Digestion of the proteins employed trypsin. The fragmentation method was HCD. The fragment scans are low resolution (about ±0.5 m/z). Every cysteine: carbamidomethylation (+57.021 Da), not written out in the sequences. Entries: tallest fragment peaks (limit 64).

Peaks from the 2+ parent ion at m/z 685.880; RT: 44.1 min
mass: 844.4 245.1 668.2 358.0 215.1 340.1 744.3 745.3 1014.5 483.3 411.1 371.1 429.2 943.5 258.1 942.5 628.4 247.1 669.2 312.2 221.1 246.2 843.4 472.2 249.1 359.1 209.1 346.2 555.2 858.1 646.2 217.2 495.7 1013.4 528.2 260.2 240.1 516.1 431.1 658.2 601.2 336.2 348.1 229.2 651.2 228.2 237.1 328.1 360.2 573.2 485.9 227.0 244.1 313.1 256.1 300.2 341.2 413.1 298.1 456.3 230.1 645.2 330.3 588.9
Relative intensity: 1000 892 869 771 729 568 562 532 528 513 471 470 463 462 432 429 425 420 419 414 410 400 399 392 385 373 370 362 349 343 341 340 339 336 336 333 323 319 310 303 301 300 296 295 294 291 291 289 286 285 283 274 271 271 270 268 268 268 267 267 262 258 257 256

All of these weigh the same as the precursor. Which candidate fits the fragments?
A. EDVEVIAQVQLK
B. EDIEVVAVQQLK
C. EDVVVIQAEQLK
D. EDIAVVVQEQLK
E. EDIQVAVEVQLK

Answer: D, EDIAVVVQEQLK. b and y ions that find a matching peak: 2 for A, 5 for B, 3 for C, 11 for D and 5 for E.

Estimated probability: 99%
Identified fragments: {"217.2": "a2", "227.0": "b2-H2O", "245.1": "b2", "260.2": "y2", "330.3": "a3", "340.1": "b3-H2O", "358.0": "b3", "411.1": "b4-H2O", "429.2": "b4", "528.2": "b5", "645.2": "y5", "744.3": "y6", "843.4": "y7", "942.5": "y8", "1013.4": "y9"}